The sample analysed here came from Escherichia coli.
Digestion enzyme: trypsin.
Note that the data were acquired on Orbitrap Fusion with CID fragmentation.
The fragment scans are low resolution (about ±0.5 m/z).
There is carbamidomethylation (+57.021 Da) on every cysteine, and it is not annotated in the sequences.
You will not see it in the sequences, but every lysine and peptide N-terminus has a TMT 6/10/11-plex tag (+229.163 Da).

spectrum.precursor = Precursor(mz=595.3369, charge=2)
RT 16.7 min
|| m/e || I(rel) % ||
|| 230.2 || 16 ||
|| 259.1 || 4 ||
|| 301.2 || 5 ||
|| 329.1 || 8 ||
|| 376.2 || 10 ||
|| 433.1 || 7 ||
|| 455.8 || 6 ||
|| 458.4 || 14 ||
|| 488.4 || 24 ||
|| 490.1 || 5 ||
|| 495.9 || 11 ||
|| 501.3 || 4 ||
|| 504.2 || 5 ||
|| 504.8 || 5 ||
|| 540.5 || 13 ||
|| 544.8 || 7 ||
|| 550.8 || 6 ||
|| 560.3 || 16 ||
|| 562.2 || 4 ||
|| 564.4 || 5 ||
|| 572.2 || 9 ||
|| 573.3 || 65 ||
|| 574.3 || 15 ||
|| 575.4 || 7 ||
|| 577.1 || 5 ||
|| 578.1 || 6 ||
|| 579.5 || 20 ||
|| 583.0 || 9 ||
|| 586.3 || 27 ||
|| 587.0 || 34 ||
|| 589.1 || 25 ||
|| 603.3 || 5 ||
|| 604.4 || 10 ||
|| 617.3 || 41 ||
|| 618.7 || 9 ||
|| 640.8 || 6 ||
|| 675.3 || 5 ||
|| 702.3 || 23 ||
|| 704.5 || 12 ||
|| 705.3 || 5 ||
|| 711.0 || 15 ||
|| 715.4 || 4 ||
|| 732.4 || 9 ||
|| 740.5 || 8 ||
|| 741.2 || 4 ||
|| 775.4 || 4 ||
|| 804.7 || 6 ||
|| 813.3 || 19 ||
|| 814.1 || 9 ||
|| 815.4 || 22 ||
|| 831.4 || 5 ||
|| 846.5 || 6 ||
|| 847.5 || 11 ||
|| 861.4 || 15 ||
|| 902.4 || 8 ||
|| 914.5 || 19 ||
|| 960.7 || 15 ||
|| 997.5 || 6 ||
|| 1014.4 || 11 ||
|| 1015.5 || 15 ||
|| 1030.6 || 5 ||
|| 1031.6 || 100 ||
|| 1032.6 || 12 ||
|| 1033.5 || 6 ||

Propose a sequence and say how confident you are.
VEDELVTR (0.99)

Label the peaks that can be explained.
y4 (488.4), y5 +E (617.3), y6 +D (732.4), y7 +E (861.4), b1 +V (329.1), b2 +E (458.4), b3 +D (573.3), b4 +E (702.3), b5 +L (815.4), b6 +V (914.5), b7 +T (1015.5), y2-NH3 (259.1), y6-NH3 (715.4), b7-H2O (997.5), a1 (301.2), p-H2O 2+ (586.3), b3 M+1 (574.3)

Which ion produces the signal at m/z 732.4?
The signal at m/z 732.4 is annotated y6: the last 6 residues (DELVTR), charge 1+.

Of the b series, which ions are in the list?
b1, b2, b3, b4, b5, b6 and b7.